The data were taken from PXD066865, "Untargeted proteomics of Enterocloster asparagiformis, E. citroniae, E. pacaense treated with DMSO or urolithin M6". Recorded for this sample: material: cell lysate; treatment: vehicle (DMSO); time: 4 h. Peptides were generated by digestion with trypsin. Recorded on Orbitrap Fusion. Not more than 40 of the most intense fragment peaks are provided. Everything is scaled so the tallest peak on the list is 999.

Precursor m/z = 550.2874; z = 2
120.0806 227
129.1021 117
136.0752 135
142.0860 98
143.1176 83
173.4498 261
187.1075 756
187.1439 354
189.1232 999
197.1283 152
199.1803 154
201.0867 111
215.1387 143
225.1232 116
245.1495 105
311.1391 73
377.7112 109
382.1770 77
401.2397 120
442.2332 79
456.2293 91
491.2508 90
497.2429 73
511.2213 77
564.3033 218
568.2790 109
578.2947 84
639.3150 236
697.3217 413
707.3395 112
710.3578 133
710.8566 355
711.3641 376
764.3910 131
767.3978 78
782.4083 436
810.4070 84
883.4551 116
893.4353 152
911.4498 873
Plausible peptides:
- TIK(+58.01)YFAELG: 75%
Fragment ions:
120.0806 227 F immonium
129.1021 117 ?
136.0752 135 Y immonium
142.0860 98 ?
143.1176 83 ?
173.4498 261 ?
187.1075 756 ?
187.1439 354 a2
189.1232 999 y2
197.1283 152 b2-H2O
199.1803 154 ?
201.0867 111 int AE
215.1387 143 b2
225.1232 116 ?
245.1495 105 ?
311.1391 73 int YF
377.7112 109 ?
382.1770 77 int YFA
401.2397 120 b3
442.2332 79 ?
456.2293 91 b7++
491.2508 90 y8-NH3++
497.2429 73 int K(+58.01)YF
511.2213 77 int YFAE
564.3033 218 b4
568.2790 109 int K(+58.01)YFA
578.2947 84 ?
639.3150 236 ?
697.3217 413 ?
707.3395 112 ?
710.3578 133 ?
710.8566 355 ?
711.3641 376 b5
764.3910 131 b6-H2O
767.3978 78 ?
782.4083 436 b6
810.4070 84 ?
883.4551 116 a7
893.4353 152 b7-H2O
911.4498 873 b7